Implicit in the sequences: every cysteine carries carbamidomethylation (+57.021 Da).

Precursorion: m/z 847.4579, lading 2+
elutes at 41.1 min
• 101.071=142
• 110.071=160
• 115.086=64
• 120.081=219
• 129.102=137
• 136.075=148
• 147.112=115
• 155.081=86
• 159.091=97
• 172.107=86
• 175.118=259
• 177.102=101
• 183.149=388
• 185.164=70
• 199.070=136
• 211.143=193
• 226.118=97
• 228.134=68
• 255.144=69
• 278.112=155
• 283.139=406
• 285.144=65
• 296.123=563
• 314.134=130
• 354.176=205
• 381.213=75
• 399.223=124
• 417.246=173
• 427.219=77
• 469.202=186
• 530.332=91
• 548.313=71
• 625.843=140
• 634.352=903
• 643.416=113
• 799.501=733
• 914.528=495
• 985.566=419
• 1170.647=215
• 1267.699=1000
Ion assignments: [(101.071, "Imm-Q"), (155.081, "int. PG"), (175.118, "y1+"), (183.149, "int. PL-CO"), (199.070, "b2-H2O+"), (211.143, "int. PL"), (283.139, "int. PGQ"), (296.123, "b3-H2O+"), (314.134, "b3+"), (354.176, "int. PGQA"), (399.223, "a4+"), (417.246, "y3+"), (427.219, "b4+"), (469.202, "int. PGQAN[Deamidated]"), (530.332, "y4+"), (548.313, "y10-H2O++"), (625.843, "y12-NH3++"), (634.352, "y12++"), (643.416, "y5+"), (799.501, "y7+"), (914.528, "y8+"), (985.566, "y9+"), (1170.647, "y11+"), (1267.699, "y12+")]
ID: ESPLPGQAN[Deamidated]GVLILER
Confidence: confident
Lower-ranked matches: n/a
PTMs: deamidation on N9; Formula: C74H124N20O25; Mass error: -2.0 ppm; Protein match: Tumor protein p63-regulated gene 1-like protein (TPRG1L, Q5T0D9); Protein positions: 226-241

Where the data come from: Origin (species): Homo sapiens. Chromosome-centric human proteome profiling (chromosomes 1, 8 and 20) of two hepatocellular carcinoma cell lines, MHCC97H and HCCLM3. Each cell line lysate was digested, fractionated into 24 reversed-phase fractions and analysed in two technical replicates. Sample conditions: run type: fraction series; strain: HCCLM3; material: cells; health: hepatocellular carcinoma; method: Q Exactive, data-dependent LC-MS/MS. Fragmented using HCD.